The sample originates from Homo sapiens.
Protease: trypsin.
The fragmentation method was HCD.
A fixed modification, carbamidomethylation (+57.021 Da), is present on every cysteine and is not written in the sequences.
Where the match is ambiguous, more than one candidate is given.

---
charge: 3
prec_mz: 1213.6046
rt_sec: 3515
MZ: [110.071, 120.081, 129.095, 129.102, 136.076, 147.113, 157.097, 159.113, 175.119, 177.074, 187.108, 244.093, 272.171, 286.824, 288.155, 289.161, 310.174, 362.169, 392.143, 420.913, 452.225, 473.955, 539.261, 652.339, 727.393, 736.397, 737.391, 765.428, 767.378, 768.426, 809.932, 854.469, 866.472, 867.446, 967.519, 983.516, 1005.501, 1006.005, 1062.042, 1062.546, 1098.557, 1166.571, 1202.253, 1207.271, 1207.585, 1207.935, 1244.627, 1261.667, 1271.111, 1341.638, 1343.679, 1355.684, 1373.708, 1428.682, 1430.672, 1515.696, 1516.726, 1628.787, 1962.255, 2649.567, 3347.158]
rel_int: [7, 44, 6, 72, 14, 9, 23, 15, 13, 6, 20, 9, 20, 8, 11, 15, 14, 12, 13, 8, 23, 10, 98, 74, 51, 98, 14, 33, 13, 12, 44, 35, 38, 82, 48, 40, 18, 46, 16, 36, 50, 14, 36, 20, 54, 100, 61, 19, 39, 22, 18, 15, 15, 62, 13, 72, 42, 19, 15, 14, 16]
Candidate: SVTPERIAENFKVFDFELSSQDMTTLLSYNR with an M+1 precursor [90%]
Molecular formula: C161H249N41O53S
Intensity explained: 72%
Backbone bonds with an ion: 22 of 30
Protein match: Aldo-keto reductase family 1 member B1 (AKR1B1, P15121)
Precursor neutral mass: 3637.792 Da (M+1 peak)
Explained peaks:
immonium F: 120.081
immonium Y: 136.076
a_2: 159.113
y_1: 175.119
b_2: 187.108
int EN: 244.093
b_3: 288.155
y_2: 289.161
int VFD: 362.169
int DFE: 392.143
y_3: 452.225
y_4: 539.261
y_5: 652.339
b_13-H2O 2+: 727.393
b_13 2+: 736.397
y_6: 765.428
b_14 2+: 809.932
b_8: 854.469
y_7: 866.472
b_15 2+: 867.446
y_8: 967.519
b_9: 983.516
b_17 2+: 1005.501
b_17 2+ 13C: 1006.005
b_18 2+: 1062.042
b_18 2+ 13C: 1062.546
y_9: 1098.557
precursor-H2O 3+: 1207.271
precursor-NH3 3+: 1207.585
b_11: 1244.627
y_21 2+: 1271.111
y_11: 1341.638
b_12-NH3: 1355.684
y_12: 1428.682
y_13: 1515.696
y_14: 1628.787